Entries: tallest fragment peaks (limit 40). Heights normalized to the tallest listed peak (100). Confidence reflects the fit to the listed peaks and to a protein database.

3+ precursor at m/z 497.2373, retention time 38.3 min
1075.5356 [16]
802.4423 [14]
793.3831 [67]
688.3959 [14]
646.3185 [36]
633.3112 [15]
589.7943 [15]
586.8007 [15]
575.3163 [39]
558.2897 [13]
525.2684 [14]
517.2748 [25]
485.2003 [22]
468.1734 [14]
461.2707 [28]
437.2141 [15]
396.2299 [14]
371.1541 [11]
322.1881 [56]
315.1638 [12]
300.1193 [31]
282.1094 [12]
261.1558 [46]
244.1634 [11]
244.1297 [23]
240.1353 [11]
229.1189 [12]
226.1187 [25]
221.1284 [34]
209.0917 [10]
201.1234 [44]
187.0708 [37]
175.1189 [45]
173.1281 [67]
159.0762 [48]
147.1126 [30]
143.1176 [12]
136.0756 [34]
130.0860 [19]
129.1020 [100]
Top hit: DAMPSDANLNSINK [99%]
Precursor mass error: +1.5 ppm; Intensity explained: 48%; Cleavages seen: 9 of 13; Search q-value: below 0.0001; Protein: Protein phosphatase 3 catalytic subunit alpha (Ppp3ca, P63328); Residues: 488-501; Organism: Mus musculus; Residues the ladder does not order: D1-A2, S5-A7, S11-I12
Peak assignments:
129.1020	y(1)-H2O+
130.0860	y(1)-NH3+
147.1126	y(1)+
159.0762	a(2)+
187.0708	b(2)+
244.1297	y(2)-NH3+
261.1558	y(2)+
282.1094	internal PSD-H2O
300.1193	internal PSD
315.1638	internal LNS
371.1541	internal PSDA
461.2707	y(4)+
485.2003	internal PSDAN
558.2897	y(5)-NH3+
575.3163	y(5)+
586.8007	y(11)++
688.3959	y(6)+
802.4423	y(7)+
1075.5356	y(10)+

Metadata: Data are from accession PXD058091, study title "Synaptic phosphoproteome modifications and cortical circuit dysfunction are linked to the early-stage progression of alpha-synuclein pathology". Sample: Mus musculus. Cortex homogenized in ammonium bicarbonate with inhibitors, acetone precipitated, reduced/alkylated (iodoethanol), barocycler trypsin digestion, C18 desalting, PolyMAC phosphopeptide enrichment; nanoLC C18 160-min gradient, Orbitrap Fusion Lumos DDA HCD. The sample: strain: C57; material: sensorimotor cortex homogenate; treatment: alpha-synuclein preformed fibrils; time: 3 months post-injection; extract: phosphopeptide enrichment (PolyMAC). enzyme=trypsin. MS/MS on Orbitrap Fusion Lumos, fragmentation by HCD.